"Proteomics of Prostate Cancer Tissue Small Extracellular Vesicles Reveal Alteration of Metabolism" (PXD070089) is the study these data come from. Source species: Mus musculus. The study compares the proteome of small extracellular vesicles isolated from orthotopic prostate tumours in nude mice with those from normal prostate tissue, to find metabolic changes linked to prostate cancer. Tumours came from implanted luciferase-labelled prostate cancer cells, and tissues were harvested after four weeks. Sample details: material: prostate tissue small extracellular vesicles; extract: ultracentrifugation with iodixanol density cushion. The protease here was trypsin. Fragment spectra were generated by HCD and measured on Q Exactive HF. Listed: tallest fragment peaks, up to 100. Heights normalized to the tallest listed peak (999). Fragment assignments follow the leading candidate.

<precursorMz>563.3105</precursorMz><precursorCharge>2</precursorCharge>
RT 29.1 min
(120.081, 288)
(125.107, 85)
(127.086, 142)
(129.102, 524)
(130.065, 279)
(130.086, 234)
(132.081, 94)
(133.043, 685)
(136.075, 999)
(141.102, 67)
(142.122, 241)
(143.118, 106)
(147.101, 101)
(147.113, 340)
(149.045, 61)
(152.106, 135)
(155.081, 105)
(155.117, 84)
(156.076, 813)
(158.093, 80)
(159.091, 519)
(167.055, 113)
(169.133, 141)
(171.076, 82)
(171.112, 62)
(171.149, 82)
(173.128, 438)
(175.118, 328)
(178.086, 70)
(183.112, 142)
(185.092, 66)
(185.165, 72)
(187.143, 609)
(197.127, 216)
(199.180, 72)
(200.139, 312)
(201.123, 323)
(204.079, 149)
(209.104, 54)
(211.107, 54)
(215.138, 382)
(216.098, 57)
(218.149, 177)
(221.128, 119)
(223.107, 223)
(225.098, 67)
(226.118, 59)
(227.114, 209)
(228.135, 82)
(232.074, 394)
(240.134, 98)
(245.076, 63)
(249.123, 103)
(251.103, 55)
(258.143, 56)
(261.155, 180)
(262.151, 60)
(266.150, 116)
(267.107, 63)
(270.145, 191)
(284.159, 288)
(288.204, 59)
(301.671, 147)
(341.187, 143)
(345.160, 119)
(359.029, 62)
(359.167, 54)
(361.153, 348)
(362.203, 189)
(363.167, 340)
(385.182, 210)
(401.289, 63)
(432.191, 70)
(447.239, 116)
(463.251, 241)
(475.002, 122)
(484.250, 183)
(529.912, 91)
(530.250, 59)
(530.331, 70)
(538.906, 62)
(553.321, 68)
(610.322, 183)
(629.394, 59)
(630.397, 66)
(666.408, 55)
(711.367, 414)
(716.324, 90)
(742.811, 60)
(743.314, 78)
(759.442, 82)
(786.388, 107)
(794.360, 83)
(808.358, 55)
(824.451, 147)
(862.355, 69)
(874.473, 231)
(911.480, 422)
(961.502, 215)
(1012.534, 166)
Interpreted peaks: imm. F (120.08), y1-H2O (129.10), y1-NH3 (130.09), y1 (147.11), a2 (187.14), b2-H2O (197.13), b2 (215.14), y2 (261.16), b3-H2O (284.16), y3 (362.20), y8-H2O++ (447.24), y4 (463.25), y5 (610.32), y6 (711.37), y7 (824.45), y8 (911.48), b9-H2O (961.50), y9 (1012.53)
Top hit: LTSLTFTTNK
Assignment confidence: high, 99%
Lower-ranked matches: none in contention
Modifications: none
Chemical formula: C50H84N12O17
Theoretical neutral mass: 1124.6077 Da
Mass error: -1.1 ppm
Matched intensity: 29%
Backbone bonds with an ion: 9 of 9
Observed mass: 1124.606 Da
Cleavage: one end was not made by the enzyme
Residues the ladder does not order: none